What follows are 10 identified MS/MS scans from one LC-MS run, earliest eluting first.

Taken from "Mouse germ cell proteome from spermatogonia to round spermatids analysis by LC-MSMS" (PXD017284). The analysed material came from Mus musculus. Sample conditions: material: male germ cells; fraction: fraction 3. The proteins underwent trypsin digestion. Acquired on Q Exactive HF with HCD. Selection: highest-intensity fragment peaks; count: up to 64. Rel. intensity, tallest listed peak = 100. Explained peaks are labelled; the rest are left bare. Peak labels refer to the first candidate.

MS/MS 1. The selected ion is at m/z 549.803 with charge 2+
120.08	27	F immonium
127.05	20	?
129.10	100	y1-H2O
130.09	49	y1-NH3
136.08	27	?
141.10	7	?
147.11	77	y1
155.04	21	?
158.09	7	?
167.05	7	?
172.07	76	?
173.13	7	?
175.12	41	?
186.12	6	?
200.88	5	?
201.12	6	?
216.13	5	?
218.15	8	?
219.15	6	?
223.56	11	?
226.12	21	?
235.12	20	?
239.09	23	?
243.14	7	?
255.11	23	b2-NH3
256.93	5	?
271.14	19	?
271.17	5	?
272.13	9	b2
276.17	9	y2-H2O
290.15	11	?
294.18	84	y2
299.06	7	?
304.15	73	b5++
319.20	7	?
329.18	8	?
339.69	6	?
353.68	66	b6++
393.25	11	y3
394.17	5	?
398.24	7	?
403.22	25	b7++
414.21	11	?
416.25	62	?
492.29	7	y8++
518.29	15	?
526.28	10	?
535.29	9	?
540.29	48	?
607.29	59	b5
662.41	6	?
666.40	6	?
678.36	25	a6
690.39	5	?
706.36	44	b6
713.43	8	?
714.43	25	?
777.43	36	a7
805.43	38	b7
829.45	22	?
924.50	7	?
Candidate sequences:
1. DRPTHVVFK: 99%
Likely also present: GNVYIHPTAK (2+, m/z 550.30): b2 172.07, y2 218.15, b3 271.14, y3 319.20, y4 416.25, y7 829.45

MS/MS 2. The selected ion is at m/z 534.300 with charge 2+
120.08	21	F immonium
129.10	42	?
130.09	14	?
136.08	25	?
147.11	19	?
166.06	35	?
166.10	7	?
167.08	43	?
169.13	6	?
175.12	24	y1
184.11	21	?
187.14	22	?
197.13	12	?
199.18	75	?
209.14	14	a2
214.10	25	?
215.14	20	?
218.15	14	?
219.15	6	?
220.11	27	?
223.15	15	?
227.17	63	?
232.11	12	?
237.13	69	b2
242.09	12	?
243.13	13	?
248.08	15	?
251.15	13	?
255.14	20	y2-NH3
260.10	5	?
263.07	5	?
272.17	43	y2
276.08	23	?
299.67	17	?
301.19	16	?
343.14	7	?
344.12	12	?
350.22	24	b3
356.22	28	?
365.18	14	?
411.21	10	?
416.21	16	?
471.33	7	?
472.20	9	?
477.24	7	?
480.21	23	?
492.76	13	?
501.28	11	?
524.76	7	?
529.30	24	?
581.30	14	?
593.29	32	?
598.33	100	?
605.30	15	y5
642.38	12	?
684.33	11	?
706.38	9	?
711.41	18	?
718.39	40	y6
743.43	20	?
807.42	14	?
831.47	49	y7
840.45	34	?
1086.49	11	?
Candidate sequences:
1. VHIIFGEPR: 99%
Likely also present: QMTLLDM[Oxidation]AK (2+, m/z 533.76): y1 147.11, y2 218.15, b2 260.10, y3 365.18, y4 480.21, y5 593.29, y6 706.38, y7 807.42

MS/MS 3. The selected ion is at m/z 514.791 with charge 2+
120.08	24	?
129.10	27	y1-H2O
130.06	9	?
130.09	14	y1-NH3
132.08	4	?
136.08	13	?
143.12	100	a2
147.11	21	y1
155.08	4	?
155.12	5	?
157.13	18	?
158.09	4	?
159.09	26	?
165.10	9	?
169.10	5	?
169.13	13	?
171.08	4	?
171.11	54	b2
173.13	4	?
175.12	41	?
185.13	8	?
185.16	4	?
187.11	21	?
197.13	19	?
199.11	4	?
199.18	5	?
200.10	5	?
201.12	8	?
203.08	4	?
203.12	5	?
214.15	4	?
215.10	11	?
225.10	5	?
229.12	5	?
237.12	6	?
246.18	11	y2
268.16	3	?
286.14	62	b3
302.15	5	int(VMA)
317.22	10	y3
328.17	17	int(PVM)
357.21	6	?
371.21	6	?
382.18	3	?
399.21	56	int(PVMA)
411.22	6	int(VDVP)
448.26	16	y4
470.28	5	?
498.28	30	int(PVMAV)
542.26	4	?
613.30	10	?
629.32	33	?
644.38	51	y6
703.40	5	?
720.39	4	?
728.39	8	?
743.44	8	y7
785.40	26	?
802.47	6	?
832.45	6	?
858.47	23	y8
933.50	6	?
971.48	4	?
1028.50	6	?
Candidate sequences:
1. AVDVPVMAVK: 99%

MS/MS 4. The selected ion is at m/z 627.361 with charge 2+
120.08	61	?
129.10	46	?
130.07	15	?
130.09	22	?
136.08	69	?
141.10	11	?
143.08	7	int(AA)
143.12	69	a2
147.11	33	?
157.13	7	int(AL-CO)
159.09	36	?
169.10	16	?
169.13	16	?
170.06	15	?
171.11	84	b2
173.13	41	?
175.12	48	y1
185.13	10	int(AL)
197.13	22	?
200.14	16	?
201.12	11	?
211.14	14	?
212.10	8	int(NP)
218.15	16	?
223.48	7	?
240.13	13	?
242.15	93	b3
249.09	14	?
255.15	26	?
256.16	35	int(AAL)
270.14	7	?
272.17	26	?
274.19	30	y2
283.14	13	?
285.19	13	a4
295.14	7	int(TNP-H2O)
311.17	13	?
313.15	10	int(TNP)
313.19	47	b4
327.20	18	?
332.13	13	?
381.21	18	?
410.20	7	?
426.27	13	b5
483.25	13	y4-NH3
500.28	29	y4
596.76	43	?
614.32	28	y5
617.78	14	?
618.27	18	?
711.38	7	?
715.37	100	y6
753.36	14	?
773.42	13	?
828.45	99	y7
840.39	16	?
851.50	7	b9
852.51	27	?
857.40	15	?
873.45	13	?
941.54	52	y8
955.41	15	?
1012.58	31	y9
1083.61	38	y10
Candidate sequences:
1. AVAALLTNPEVR: 99%

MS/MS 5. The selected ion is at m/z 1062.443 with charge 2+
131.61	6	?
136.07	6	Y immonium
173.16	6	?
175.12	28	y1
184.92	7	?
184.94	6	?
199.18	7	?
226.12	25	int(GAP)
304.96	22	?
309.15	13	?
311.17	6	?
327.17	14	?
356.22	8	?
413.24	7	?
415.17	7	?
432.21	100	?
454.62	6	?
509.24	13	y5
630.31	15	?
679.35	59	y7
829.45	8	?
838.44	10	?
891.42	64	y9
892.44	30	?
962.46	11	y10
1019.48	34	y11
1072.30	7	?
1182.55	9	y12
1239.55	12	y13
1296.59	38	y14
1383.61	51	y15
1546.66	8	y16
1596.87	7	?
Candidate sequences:
1. MGMGNSYSGGYGAPDGLGGYGR: 90%

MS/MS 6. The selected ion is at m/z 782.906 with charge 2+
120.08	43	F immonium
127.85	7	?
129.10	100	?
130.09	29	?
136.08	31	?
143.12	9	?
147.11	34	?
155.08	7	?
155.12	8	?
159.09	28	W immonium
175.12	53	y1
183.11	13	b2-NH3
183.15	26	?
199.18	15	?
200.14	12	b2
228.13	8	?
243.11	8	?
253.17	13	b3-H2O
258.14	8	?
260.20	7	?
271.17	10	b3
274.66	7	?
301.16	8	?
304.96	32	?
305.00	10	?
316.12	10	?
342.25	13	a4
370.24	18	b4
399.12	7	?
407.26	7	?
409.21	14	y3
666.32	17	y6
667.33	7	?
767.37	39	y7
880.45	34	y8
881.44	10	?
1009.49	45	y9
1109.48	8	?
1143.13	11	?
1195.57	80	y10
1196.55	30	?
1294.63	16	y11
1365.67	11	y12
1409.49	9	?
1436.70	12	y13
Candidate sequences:
1. KAAVWEITGAEFSR: 99%

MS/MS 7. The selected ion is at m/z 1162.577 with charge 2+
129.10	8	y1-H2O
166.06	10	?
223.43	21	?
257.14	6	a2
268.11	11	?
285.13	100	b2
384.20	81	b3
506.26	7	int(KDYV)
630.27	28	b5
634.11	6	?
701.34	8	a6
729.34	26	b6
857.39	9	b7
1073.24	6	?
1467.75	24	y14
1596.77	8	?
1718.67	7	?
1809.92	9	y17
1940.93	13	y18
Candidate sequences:
1. FHVMDVQGSTEASAIKDYVVK: 90%

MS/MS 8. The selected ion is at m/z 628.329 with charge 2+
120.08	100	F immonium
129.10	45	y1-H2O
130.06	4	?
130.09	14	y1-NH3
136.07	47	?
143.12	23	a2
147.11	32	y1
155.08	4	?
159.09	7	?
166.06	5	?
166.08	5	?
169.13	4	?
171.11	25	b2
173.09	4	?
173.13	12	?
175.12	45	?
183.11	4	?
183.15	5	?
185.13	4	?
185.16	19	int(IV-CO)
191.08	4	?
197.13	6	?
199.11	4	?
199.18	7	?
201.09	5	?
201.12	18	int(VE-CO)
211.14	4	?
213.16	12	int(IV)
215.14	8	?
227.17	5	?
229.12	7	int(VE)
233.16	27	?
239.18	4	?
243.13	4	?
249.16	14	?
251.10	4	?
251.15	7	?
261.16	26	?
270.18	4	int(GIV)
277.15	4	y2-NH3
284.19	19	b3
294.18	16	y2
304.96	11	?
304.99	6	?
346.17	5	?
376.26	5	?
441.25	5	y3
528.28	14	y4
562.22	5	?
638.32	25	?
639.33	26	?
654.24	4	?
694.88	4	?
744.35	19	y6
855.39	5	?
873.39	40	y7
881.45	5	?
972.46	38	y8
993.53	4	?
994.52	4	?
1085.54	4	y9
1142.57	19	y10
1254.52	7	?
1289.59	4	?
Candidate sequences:
1. IGIVETDSFFK: 99%

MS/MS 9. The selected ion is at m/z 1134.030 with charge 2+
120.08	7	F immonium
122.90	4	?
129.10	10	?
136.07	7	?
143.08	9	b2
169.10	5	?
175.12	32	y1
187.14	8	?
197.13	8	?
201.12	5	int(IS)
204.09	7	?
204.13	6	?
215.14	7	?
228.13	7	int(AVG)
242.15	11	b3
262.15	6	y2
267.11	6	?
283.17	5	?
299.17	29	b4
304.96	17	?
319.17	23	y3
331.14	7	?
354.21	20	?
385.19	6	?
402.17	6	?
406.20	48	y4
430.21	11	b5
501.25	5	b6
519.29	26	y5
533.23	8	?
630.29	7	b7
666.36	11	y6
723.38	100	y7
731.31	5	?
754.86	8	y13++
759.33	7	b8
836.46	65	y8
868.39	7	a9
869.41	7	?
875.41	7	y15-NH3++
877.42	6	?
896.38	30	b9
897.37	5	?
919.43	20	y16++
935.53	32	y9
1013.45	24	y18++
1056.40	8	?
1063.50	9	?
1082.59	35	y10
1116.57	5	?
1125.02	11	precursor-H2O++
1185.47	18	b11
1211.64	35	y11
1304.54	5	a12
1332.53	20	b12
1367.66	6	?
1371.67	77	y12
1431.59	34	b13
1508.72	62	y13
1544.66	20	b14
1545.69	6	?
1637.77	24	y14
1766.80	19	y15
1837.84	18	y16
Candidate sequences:
1. AAVGMAEEHC[Carbamidomethyl]EFVIGFISGSR: 99%

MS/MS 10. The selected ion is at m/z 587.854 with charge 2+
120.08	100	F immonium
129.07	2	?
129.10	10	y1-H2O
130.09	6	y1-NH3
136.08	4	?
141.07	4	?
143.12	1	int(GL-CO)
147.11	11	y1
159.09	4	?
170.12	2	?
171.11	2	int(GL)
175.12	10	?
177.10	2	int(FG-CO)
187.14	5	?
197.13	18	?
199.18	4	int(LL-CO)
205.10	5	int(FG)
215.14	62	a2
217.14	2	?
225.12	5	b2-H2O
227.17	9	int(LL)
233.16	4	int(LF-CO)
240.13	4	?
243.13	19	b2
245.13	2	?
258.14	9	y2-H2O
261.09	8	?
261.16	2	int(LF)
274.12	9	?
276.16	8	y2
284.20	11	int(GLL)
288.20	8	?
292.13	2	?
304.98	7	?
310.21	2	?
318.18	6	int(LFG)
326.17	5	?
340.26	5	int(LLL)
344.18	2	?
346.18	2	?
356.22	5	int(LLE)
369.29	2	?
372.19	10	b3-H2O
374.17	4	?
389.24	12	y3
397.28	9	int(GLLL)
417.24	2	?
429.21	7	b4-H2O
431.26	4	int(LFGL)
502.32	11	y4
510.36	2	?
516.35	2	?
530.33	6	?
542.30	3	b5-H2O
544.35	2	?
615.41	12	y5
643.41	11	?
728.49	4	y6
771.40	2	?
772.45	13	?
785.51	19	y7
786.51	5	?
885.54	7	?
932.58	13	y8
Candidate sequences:
1. ELFGLLLLEK: 99%
Likely also present: GSFLELLELR (2+, m/z 588.83): y1 175.12, y2 288.20, b3 292.13, y3 417.24, y4 530.33, y5 643.41, y6 772.45, y7 885.54